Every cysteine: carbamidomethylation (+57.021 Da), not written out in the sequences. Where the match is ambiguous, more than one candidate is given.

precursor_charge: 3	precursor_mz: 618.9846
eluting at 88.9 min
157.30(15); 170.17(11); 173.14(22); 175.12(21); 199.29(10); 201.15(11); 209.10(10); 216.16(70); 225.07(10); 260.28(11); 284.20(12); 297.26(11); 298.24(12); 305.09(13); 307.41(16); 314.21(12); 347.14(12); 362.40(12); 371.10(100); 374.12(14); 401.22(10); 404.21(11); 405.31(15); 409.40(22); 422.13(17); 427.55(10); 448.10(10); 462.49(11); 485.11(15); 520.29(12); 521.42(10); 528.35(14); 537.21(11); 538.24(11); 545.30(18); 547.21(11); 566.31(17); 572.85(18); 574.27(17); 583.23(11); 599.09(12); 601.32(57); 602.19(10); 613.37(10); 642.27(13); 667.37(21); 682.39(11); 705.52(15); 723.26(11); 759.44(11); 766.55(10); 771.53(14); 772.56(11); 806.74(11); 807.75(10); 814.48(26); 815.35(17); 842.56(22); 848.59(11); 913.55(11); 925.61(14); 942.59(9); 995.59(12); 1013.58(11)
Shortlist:
- IGVKPEFAAQFEESFR (very high)
Elemental formula: C86H127N21O25
Mass error: +0.4 ppm
Matched intensity: 20%
Backbone bonds with an ion: 8 of 15
Source protein: ABM domain-containing protein (DR_0446, Q9RX69)
Neutral mass: 1853.932 Da
Order not fixed by the main ion series: I1-F7, S14-F15
Marked peaks:
* 175.12 = y1+
* 409.40 = y3+
* 520.29 = y4-H2O+
* 538.24 = y4+
* 613.37 = prec-H2O+++
* 667.37 = y5+
* 771.53 = b7+
* 814.48 = y6+
* 815.35 = y6+ isotope
* 842.56 = b8+
* 913.55 = b9+
* 942.59 = y7+
* 1013.58 = y8+

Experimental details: Digest: trypsin. The fragments were produced by HCD. The fragment scans are low resolution (about ±0.5 m/z).